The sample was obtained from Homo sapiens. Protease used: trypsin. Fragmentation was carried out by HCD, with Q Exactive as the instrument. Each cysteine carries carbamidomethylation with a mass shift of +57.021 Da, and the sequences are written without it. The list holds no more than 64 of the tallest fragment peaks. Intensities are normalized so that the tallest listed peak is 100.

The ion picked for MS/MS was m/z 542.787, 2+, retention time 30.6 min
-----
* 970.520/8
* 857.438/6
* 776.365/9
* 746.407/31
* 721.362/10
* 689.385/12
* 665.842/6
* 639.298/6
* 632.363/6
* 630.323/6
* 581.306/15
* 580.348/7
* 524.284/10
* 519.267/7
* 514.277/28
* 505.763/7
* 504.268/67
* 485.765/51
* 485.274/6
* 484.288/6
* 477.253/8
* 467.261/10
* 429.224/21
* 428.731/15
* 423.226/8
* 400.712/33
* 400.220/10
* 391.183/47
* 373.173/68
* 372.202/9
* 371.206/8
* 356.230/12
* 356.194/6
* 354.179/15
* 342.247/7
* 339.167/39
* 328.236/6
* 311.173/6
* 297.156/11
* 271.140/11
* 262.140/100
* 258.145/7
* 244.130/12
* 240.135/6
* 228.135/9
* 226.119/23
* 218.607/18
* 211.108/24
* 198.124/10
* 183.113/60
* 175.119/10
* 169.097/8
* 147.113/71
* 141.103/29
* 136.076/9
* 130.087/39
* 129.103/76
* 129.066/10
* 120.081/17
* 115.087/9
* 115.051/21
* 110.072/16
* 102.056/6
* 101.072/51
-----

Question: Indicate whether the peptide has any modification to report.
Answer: Affirmative: cyclisation to pyroglutamate on the N-terminus and a diglycine remnant of ubiquitin on K4.

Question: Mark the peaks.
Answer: 147.11: y1; 262.14: y2; 391.18: y3; 504.27: y4; 746.41: y5; 211.11: b2; 339.17: b3; 581.31: b4; 129.10: y1-H2O; 130.09: y1-NH3; 244.13: y2-H2O; 373.17: y3-H2O; 857.44: y6-NH3; 428.73: y6-H2O++; 429.22: y6-NH3++; 183.11: a2; 311.17: a3; 228.14: internal VQ; 328.24: internal K(+114.04)I-CO; 356.23: internal K(+114.04)I; 371.21: internal QK(+114.04); 467.26: internal K(+114.04)IE-H2O; 484.29: internal QK(+114.04)I; 485.27: internal K(+114.04)IE; 101.07: imm. Q; 102.06: imm. E

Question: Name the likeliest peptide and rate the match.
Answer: (-17.03)-QVQK(+114.04)IEDK (99%)

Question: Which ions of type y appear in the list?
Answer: y1, y2, y3, y4 and y5.

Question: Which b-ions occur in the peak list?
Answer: b2, b3 and b4.

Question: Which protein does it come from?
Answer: Protein NYNRIN (NYNRIN, Q9P2P1), residues 324 to 331.

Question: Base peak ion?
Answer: The ion observed at m/z 262.140 is y2. It represents the last 2 residues (DK), charge 1+.